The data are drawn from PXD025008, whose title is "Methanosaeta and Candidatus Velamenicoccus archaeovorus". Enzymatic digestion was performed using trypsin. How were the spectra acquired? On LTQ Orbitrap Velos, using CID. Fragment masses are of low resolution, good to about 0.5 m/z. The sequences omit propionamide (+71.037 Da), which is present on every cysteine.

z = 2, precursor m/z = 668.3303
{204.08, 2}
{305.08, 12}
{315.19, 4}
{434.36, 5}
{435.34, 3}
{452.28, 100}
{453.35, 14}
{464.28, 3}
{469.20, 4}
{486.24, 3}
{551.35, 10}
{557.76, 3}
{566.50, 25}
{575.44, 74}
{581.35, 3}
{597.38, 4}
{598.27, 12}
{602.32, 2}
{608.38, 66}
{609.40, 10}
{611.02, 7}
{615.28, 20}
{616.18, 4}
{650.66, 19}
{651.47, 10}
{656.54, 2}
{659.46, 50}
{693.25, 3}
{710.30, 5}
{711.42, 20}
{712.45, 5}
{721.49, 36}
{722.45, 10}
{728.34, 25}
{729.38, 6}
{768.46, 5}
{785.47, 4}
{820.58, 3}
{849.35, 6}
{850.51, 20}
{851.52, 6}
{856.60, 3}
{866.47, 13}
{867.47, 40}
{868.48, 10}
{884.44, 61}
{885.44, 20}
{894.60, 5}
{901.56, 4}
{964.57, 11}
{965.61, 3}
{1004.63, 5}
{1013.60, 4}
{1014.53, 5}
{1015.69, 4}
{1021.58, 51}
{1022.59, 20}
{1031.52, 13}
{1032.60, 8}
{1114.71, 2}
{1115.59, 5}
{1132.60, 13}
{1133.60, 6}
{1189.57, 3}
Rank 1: DAQGNEIGVFTGK - almost certain, 99%
Mods: none
Error: -0.4 ppm
Observed mass: 1334.646 Da
Fragment annotation:
ion	m/z
y(2)	204.08
y(4)	452.28
y(5)	551.35
y(6)	608.38
y(7)	721.49
y(8)	850.51
y(9)	964.57
y(10)	1021.58
y(11)++	575.44
y(12)++	611.02
b(3)	315.19
b(5)	486.24
b(6)	615.28
b(7)	728.34
b(8)	785.47
b(9)	884.44
b(10)	1031.52
b(11)	1132.60
b(12)	1189.57
y(4)-H2O	434.36
y(10)-NH3	1004.63
y(11)-H2O++	566.50
b(5)-NH3	469.20
b(6)-H2O	597.38
b(6)-NH3	598.27
b(7)-H2O	710.30
b(7)-NH3	711.42
b(8)-NH3	768.46
b(9)-H2O	866.47
b(10)-H2O	1013.60
b(10)-NH3	1014.53
b(11)-H2O	1114.71
b(11)-NH3	1115.59
y(3) or y(6)++	305.08
p-H2O++	659.46
y(4) isotope	453.35
y(6) isotope	609.40
b(6) isotope	616.18
b(7)-NH3 isotope	712.45
y(7) isotope	722.45
b(7) isotope	729.38
y(8) isotope	851.52
b(9) isotope	885.44
y(9) isotope	965.61
y(10) isotope	1022.59
b(10) isotope	1032.60
b(11) isotope	1133.60